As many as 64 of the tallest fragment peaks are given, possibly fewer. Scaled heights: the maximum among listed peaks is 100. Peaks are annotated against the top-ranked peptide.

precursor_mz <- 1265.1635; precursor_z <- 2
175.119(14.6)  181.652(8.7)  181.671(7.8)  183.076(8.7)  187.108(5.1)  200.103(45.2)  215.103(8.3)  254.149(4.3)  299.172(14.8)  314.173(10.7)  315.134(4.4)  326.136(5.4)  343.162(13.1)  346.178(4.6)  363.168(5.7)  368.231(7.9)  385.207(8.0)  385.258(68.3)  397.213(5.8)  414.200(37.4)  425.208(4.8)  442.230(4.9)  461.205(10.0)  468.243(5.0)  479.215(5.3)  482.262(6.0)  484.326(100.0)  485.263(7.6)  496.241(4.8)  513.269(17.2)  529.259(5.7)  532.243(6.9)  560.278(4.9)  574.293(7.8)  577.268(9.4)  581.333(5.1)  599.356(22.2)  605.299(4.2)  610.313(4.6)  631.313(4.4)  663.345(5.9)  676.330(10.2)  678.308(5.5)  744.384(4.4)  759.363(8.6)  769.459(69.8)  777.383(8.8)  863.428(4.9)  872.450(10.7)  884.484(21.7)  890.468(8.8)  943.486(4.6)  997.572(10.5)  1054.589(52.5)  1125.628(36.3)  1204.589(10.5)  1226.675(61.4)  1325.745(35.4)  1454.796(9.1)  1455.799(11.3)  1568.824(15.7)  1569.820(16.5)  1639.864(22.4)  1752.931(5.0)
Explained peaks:
- y1, 175.119
- y3, 385.258
- y4, 484.326
- y5, 599.356
- y7, 769.459
- y8, 884.484
- y9, 997.572
- y10, 1054.589
- y11, 1125.628
- y12, 1226.675
- y13, 1325.745
- y14, 1454.796
- y15, 1568.824
- y16, 1639.864
- b2, 200.103
- b3, 299.172
- b4, 414.200
- b5, 513.269
- b6, 676.330
- b7, 777.383
- b8, 890.468
- b11, 1204.589
- y3-NH3, 368.231
- b2-NH3, 183.076
- b5-NH3, 496.241
- b7-H2O, 759.363
- b8-H2O, 872.450
- b9-H2O, 943.486
- internal VD-CO, 187.108
- internal VD, 215.103
- internal VDV, 314.173
- internal QVD, 343.162
- internal GLDV, 385.207
- internal QVDV, 442.230
- internal DVYT, 479.215
- y14 M+1, 1455.799
- y15 M+1, 1569.820
Possible peptides:
  AQVDVYTLANEVTAGLDGLDVPLR	high
Modified residues: none
Precursor mass error: +0.1 ppm
Share of listed intensity explained: 84%
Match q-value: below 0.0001
Measured neutral mass: 2528.312 Da
Residues whose order the peaks leave open: A1-Q2, G18-L19, P22-L23

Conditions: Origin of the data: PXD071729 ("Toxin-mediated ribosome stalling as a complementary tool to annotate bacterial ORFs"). Sample source (organism): Mycobacterium tuberculosis H37Rv. enzyme=trypsin. The instrument was Orbitrap Eclipse.